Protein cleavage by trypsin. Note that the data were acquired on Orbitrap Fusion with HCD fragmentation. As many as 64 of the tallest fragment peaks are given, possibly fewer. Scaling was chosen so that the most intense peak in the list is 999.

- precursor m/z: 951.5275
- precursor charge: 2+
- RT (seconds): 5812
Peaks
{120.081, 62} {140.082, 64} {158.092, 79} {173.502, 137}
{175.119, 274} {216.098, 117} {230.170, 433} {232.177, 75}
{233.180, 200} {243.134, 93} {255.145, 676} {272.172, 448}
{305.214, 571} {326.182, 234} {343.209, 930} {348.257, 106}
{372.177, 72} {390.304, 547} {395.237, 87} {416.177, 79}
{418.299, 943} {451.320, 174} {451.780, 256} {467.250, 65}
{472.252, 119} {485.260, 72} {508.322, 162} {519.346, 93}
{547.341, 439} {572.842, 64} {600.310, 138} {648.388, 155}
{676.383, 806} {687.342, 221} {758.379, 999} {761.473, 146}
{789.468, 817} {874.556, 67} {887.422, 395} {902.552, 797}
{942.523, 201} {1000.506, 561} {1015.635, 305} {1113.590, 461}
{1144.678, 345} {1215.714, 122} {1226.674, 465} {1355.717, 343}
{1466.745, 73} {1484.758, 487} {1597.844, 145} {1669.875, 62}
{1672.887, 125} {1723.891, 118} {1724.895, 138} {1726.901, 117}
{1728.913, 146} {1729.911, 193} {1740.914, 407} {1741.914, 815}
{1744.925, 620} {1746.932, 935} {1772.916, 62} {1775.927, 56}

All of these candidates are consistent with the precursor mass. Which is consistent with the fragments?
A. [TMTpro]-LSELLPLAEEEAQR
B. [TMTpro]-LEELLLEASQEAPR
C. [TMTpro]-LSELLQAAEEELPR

B - [TMTpro]-LEELLLEASQEAPR. Per candidate, the matched b and y ions number 3 for A, 21 for B and 4 for C.

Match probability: 0.99
Peak annotations: y7 (758.379) | b1 (418.299) | y3 (343.209) | b4 (789.468) | b3 (676.383) | b5 (902.552) | y2-NH3 (255.145) | cleaved tag (305.214) | y9 (1000.506) | a1 (390.304) | y13 (1484.758) | y11 (1226.674) | y10 (1113.590) | y2 (272.172) | b2 (547.341) | y8 (887.422) | b7 (1144.678) | y12 (1355.717) | b6 (1015.635) | y1 (175.119) | y3-NH3 (326.182) | y6 (687.342) | p-H2O²⁺ (942.523) | a3 (648.388) | a4 (761.473) | y5 (600.310) | b8 (1215.714) | y4 (472.252) | SQ internal (216.098) | EL internal (243.134) | a2 (519.346) | EASQ internal (416.177) | y1-NH3 (158.092) | y13-H2O (1466.745) | EELL internal (485.260) | EEL internal (372.177) | a5 (874.556)